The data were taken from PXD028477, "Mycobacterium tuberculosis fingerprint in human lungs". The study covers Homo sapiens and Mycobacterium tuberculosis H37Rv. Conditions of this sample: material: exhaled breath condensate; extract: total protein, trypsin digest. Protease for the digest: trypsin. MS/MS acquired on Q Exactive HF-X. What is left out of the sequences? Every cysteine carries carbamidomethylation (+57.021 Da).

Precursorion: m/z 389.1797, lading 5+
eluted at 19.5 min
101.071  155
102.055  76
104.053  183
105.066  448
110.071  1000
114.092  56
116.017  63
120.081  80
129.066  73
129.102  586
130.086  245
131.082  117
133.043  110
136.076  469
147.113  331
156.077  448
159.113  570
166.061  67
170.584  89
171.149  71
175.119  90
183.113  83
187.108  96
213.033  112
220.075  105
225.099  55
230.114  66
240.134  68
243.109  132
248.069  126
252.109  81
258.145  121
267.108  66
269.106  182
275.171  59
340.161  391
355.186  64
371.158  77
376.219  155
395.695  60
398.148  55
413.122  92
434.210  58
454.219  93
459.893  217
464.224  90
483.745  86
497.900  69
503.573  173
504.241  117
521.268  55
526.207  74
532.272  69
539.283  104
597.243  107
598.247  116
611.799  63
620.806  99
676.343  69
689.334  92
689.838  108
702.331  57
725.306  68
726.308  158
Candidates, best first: {"SCSVMHEALHNHYTQK": "high"}
Modified residues: only the fixed ones
Elemental formula: C81H124N26O26S2
Mass error: -0.0 ppm
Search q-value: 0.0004
Precursor neutral mass: 1940.862 Da
Residues whose order the peaks leave open: S1-C2, S3-V4, E7-L9
Interpreted peaks: y1 +K at 147.113, y2 +Q at 275.171, y3 +T at 376.219, y4 +Y at 539.283, y5 +H at 676.343, y6++ +N at 395.695, y7++ +H at 464.224, y10++ +EAL at 620.806, y11++ +H at 689.334, y11+++ at 459.893, y12+++ +M at 503.573, b2 +SC at 248.069, y1-H2O at 129.102, y1-NH3 at 130.086, y2-NH3 at 258.145, y4-H2O at 521.268, y10-H2O++ at 611.799, a2 at 220.075, MHE internal at 398.148, imm. Q at 101.071, imm. E at 102.055, imm. M at 104.053, imm. H at 110.071, imm. C(cam) at 133.043, imm. Y at 136.076, y11++ 13C at 689.838